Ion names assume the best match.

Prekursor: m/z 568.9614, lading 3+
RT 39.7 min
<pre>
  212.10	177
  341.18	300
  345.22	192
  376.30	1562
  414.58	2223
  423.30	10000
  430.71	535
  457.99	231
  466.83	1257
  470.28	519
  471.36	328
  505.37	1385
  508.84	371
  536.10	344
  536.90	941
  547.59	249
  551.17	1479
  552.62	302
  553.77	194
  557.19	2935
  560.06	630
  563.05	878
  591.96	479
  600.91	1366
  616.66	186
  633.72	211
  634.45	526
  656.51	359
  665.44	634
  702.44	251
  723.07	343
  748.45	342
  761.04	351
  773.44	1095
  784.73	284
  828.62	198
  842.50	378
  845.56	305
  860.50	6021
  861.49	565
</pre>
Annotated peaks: 376.30 [y(1)] | 505.37 [y(2)] | 634.45 [y(3)] | 748.45 [y(4)] | 845.56 [y(5)] | 423.30 [y(5)^2] | 466.83 [y(6)^2] | 560.06 [y(8)^2] | 702.44 [b(4)] | 773.44 [b(5)] | 860.50 [b(6)] | 430.71 [b(6)^2] | 600.91 [b(9)^2] | 665.44 [b(10)^2] | 842.50 [b(6)-18] | 470.28 [b(7)-18^2] | 591.96 [b(9)-18^2] | 656.51 [b(10)-18^2] | 414.58 [y(5)-18^2 or y(5)-17^2] | 551.17 [y(8)-18^2 or y(8)-17^2] | 563.05 [precursor-18^3] | 861.49 [b(6) iso1]
Sequence: (+229.16)-LDEDASPNEEK(+229.16) - 99%
Formula: C66[13C]8H119N15[15N]2O28; Theoretical neutral mass: 1703.8620 Da; Mass error: +0.2 ppm; Intensity explained: 80%; Backbone bonds with an ion: 8 of 10; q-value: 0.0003; Protein: Kinesin light chain 2 (KLC2, Q9H0B6); Position in protein: 146-156; Order not fixed by the main ion series: L1-E3

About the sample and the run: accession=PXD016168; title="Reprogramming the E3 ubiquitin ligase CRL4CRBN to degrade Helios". Origin (species): Homo sapiens. Sample conditions: run type: fraction series; strain: Jurkat; material: cells; health: T-cell acute lymphoblastic leukemia cell line; time: 4 hours; tmt channels: vehicle (DMSO) x3, ALV1 1 µM, ALV2 1 µM; fraction: 13. The enzyme used for digestion was trypsin. The instrument was Orbitrap Fusion Lumos, and the fragmentation method was CID. Low-resolution MS/MS; allow 0.5 m/z on fragment masses.